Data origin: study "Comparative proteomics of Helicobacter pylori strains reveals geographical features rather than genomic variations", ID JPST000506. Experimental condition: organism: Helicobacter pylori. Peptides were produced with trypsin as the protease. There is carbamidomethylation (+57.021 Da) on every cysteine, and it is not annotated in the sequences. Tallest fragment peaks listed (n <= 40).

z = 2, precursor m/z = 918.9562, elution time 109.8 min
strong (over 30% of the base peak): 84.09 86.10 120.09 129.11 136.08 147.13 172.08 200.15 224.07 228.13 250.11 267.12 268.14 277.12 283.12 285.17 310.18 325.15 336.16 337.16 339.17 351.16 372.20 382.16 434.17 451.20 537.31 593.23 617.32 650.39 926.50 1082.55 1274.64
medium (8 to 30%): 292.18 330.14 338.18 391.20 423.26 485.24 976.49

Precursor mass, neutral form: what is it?
With 1.00728 as the proton mass, (m/z − 1.00728) × 2 = 1835.898 Da.

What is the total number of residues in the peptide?
Residue count: 16.

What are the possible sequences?
GNINNQNGVFELNLYK 99%

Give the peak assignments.
Y immonium 136.08; b2 172.08; b3-17 268.14; b3 285.17; y2 310.18; b4-17 382.16; internal NLY 391.20; y3 423.26; y4 537.31; y5 650.39; y7 926.50; y9 1082.55

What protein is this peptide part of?
Permease (AM496_02950, A0A0N0RWT3, Helicobacter pylori), residues 188 to 203; it is shared, with other genes numbering 12.

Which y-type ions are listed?
y2, y3, y4, y5, y7 and y9.